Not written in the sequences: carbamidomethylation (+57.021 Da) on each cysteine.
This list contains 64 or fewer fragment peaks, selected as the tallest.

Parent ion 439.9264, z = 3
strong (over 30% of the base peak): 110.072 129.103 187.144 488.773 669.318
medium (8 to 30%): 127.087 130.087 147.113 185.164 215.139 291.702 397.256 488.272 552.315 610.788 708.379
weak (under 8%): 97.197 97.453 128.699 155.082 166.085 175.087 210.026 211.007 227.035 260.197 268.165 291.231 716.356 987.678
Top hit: no reliable match
Measured neutral mass: 1316.757 Da

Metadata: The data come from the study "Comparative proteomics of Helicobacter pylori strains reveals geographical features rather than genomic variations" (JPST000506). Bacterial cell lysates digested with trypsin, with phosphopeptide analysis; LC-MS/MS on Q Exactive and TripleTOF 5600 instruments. The sample: organism: Helicobacter pylori. Enzymatic digestion was performed using trypsin.